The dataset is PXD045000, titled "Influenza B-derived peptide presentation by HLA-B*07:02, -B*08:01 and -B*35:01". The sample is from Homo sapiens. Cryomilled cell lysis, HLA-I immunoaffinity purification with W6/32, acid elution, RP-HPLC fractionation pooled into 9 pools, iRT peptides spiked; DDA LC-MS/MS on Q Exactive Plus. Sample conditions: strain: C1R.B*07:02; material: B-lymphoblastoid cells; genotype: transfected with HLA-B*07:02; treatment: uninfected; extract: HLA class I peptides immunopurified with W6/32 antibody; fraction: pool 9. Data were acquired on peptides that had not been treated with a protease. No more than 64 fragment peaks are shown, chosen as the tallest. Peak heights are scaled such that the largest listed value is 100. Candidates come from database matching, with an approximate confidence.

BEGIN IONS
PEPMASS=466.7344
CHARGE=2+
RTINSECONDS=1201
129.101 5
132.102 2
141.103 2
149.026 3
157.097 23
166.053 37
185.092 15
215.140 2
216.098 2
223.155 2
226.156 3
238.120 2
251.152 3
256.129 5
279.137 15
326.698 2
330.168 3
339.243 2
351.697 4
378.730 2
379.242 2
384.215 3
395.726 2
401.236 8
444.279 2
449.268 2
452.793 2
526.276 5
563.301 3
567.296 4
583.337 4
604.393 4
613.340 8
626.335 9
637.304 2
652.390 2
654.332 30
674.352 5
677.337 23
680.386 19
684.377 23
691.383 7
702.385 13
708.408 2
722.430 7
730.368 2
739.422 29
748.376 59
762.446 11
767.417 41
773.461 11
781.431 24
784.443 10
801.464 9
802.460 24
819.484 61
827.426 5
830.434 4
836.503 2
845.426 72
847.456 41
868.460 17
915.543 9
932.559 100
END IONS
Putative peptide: SPANRGALM[Oxidation]
Chance of being right: 0.99
Other contenders: none close
PTMs: oxidation on M9; Molecular formula: C37H65N13O13S; Calculated monoisotopic mass: 931.4546 Da; Intensity explained: 51%; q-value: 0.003; Protein: Transmembrane 9 superfamily member 2 (TM9SF2, Q99805); Location: 392-400; Protein's organism: Homo sapiens; Precursor neutral mass: 931.454 Da
Fragment matches: 157.097: a2 | 166.053: y1 | 185.092: b2 | 215.140: y2-CH4SO | 238.120: b3-H2O | 256.129: b3 | 279.137: y2 | 384.215: b8^2+ | 526.276: b5 | 563.301: y5 | 567.296: int(PANRGA) | 613.340: y6-CH4SO | 626.335: a7 | 637.304: b7-NH3 | 654.332: b7 | 677.337: y6 | 684.377: y7-CH4SO | 739.422: a8 | 748.376: y7 | 767.417: b8 | 781.431: y8-CH4SO | 845.426: y8